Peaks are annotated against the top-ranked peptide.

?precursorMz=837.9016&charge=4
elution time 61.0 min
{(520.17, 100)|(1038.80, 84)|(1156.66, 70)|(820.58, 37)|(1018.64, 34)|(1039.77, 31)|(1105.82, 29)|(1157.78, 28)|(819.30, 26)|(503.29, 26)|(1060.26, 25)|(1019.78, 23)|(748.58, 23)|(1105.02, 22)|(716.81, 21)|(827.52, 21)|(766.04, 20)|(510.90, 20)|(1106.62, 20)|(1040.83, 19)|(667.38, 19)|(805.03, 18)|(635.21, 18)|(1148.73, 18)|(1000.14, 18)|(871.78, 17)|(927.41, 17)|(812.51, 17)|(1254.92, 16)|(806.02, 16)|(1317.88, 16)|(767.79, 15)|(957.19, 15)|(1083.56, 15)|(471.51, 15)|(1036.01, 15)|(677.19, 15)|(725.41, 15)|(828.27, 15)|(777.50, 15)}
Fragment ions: {"y8(2+)": 471.51, "y9(2+)": 520.17, "y14(2+)": 748.58, "y15(2+)": 805.03, "b14(2+) or y7-NH3": 827.52, "b16(2+)": 927.41, "y9": 1038.80, "y9 M+1": 1039.77, "y11": 1254.92}
Interpretation: TYEQIKVDENENCSSLGSPSEPPQTLDLVR (probable, 90%)
Modified residues: none; Chemical formula: C141H226N38O54S; Calculated mass: 3347.5827 Da; Cleavages seen: 5 of 29; Source protein: Regulation of nuclear pre-mRNA domain-containing protein 1A (RPRD1A, Q96P16); Order taken from the database: T1-S15, G17-P19, S20-E21, P23-R30

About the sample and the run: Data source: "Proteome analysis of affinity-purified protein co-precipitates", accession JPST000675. The material is from Homo sapiens. Digestion: trypsin. Fragment tolerance: 0.5 m/z.